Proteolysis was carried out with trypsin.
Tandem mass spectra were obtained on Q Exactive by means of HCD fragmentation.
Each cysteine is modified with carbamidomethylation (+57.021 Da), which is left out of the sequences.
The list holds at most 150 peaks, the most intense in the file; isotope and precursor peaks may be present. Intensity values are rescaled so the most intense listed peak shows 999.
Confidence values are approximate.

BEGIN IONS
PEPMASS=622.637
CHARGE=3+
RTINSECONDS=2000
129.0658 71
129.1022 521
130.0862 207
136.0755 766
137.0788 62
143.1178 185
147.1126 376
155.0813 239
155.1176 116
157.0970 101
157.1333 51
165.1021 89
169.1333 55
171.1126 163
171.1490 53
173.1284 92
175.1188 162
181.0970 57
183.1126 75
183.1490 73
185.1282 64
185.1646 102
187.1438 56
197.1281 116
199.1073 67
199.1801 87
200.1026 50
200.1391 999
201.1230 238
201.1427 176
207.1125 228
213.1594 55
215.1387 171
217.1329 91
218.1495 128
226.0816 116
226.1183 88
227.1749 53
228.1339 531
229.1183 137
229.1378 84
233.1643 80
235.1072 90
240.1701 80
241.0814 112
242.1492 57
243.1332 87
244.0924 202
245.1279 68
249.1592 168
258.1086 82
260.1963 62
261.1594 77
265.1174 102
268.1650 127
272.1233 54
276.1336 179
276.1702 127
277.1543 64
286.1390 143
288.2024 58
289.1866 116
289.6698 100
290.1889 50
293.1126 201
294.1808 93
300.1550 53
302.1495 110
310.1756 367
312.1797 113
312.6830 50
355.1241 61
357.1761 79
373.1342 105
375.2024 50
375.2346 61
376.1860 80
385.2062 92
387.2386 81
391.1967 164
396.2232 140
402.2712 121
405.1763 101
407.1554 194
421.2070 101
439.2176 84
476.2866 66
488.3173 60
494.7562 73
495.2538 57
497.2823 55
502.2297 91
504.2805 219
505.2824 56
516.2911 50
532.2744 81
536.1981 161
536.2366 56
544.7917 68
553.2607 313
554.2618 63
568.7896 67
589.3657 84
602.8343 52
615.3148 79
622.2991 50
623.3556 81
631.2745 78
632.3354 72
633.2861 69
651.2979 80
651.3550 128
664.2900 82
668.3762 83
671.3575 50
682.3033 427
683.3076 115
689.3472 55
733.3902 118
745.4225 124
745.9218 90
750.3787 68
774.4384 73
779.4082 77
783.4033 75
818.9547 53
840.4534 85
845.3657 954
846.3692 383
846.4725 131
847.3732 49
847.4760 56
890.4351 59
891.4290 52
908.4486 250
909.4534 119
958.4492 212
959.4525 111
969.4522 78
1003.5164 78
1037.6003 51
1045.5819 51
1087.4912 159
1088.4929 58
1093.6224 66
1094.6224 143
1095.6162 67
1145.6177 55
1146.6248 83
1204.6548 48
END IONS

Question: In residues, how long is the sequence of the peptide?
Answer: 14 amino acid residues.

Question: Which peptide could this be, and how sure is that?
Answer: FKDIFQEIYENEYK 99%

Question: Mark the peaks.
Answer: 147.1126 y1, 310.1756 y2, 439.2176 y3, 553.2607 y4, 682.3033 y5, 845.3657 y6, 958.4492 y7, 1087.4912 y8, 276.1702 b2, 391.1967 b3, 504.2805 b4, 651.3550 b5, 779.4082 b6, 908.4486 b7, 129.1022 y1-H2O, 130.0862 y1-NH3, 421.2070 y3-H2O, 536.2366 y4-NH3, 664.2900 y5-H2O, 890.4351 b7-H2O, 1003.5164 b8-H2O, 476.2866 a4, 623.3556 a5, 355.1241 int. ENE-H2O, 373.1342 int. ENE, 376.1860 int. DIF, 405.1763 int. FQE, 407.1554 int. YEN, 536.1981 int. YENE, 136.0755 immonium Y, 137.0788 immonium Y iso1, 505.2824 b4 iso1, 554.2618 y4 iso1, 683.3076 y5 iso1, 846.3692 y6 iso1, 847.3732 y6 iso2, 909.4534 b7 iso1, 959.4525 y7 iso1, 1088.4929 y8 iso1

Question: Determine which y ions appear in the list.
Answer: y1, y2, y3, y4, y5, y6, y7 and y8.